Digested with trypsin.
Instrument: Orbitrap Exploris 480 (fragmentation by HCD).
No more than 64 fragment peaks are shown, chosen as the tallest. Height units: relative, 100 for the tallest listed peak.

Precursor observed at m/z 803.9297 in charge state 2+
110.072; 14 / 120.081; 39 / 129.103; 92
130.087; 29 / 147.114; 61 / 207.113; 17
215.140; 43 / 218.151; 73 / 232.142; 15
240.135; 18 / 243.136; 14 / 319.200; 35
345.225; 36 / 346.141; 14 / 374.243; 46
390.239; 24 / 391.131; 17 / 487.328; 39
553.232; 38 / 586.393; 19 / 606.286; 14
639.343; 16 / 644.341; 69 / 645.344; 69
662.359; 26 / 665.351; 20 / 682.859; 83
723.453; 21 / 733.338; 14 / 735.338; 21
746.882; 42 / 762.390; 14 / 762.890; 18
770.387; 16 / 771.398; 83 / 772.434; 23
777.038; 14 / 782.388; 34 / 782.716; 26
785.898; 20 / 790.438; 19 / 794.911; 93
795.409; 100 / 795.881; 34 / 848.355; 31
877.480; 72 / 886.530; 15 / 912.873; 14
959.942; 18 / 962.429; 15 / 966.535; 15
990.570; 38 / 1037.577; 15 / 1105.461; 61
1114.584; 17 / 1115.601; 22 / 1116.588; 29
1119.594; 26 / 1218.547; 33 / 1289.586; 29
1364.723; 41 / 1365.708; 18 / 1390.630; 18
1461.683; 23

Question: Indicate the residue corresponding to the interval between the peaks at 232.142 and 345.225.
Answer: The peaks are 113.083 apart, matching leucine or isoleucine (L/I) with residue mass 113.084.

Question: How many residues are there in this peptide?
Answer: 15 amino acid residues.

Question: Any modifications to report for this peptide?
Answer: No modifications to list.

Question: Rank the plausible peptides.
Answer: EISGTEISKTESLGR, 90%

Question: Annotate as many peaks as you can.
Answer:
- 232.142: y2+
- 345.225: y3+
- 662.359: y6+
- 790.438: y7+
- 877.480: y8+
- 990.570: y9+
- 1119.594: y10+
- 639.343: y12++
- 1364.723: y13+
- 682.859: y13++
- 243.136: b2+
- 644.341: y6-H2O+
- 772.434: y7-H2O+
- 215.140: a2+
- 794.911: parent-H2O++
- 795.409: parent-NH3++
Likely co-fragmented peptide: DREQGFDQEIATAK/2 at m/z 804.39, with y1+ 147.114, y2+ 218.151, y3+ 319.200, y4+ 390.239, b7+ 848.355, b9+ 1105.461, b10+ 1218.547, b11+ 1289.586, b12+ 1390.630